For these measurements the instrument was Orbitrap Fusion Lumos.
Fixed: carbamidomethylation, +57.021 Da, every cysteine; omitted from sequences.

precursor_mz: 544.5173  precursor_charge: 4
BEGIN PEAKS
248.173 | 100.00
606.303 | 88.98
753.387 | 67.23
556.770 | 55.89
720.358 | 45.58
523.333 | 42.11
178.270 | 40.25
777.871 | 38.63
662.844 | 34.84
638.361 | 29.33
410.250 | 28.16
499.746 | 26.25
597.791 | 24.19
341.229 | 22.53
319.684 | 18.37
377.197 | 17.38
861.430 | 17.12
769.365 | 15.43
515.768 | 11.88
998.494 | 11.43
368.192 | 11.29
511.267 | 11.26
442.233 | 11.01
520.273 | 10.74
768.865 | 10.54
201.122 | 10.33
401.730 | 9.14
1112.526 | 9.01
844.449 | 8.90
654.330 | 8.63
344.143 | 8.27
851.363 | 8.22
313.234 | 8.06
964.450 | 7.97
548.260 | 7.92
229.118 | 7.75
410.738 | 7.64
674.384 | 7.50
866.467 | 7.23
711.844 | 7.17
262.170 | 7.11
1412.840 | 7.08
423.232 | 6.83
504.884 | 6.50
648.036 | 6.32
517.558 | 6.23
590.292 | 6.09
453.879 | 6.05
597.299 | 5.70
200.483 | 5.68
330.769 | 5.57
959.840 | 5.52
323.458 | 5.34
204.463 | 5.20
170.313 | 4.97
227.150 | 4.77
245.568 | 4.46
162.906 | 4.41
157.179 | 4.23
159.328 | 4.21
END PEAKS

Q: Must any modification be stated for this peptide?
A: Yes. To report: phosphorylation on S4.

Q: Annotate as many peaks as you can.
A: 606.30 = y10^2, 753.39 = b7-H3PO4, 556.77 = y9^2, 720.36 = y12^2, 523.33 = b5-H3PO4, 777.87 = y13^2, 662.84 = y11^2, 638.36 = b6-H3PO4, 410.25 = b4-H3PO4, 499.75 = y8^2, 597.79 = y10-NH3^2, 341.23 = b3, 319.68 = b6-H3PO4^2, 377.20 = b7-H3PO4^2, 861.43 = y7, 769.37 = y13-NH3^2, 998.49 = y8, 442.23 = y11^3, 768.87 = y13-H2O^2, 201.12 = LD-CO internal, 1112.53 = y9, 654.33 = y11-NH3^2, 344.14 = LDD internal, 851.36 = b7, 313.23 = a3, 964.45 = b8, 548.26 = y9-NH3^2, 229.12 = LD internal, 866.47 = b8-H3PO4, 711.84 = y12-NH3^2, 262.17 = b5-H3PO4^2, 597.30 = y10-H2O^2

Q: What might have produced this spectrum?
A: RALS(ph)LDDLVNHDENEKVK
Estimated probability: 99%

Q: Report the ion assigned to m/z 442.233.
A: m/z 442.233: y11^3, the last 11 residues (LVNHDENEKVK), charge 3+.

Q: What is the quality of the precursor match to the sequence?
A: The calculated value is m/z 544.5165, and the resulting error is +1.5 ppm.

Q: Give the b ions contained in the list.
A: b3, b7 and b8.

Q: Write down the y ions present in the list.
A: y7, y8, y9, y10, y11, y12 and y13.